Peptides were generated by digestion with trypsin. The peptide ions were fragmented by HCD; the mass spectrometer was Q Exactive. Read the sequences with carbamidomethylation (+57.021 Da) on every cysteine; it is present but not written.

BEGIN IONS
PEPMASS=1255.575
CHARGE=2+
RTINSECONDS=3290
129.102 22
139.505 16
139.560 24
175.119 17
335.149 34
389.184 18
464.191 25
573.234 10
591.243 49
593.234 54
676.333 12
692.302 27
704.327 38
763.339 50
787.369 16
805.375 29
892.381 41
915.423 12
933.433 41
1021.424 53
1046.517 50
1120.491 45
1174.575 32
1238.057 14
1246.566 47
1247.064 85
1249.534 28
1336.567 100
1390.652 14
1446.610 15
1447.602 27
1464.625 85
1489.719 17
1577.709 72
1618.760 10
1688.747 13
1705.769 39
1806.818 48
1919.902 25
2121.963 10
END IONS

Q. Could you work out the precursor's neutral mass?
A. 2509.135 Da, where the mass equals 2 times (m/z − 1.00728).

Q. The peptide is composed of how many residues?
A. The peptide is 21 residues long.

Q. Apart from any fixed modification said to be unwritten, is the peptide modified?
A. Yes, report deamidation on Q18.

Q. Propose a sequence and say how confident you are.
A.
1) KMESDLTQLQSEVEEAVQ[Deamidated]ECR, 0.99

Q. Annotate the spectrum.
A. y1 (175.119), y2 (335.149), y3 (464.191), y4 (593.234), y5 (692.302), y6 (763.339), y7 (892.381), y8 (1021.424), y9 (1120.491), y10 (1249.534), y11 (1336.567), y12 (1464.625), y13 (1577.709), y14 (1705.769), y15 (1806.818), y16 (1919.902), y18 (2121.963), b3 (389.184), b5 (591.243), b6 (704.327), b7 (805.375), b8 (933.433), b9 (1046.517), b10 (1174.575), b12 (1390.652), b13 (1489.719), b14 (1618.760), y12-H2O (1446.610), y12-NH3 (1447.602), y14-NH3 (1688.747), b5-H2O (573.234), b7-H2O (787.369), b8-H2O (915.423), a6 (676.333), precursor-H2O^2 (1246.566), precursor-NH3^2 (1247.064)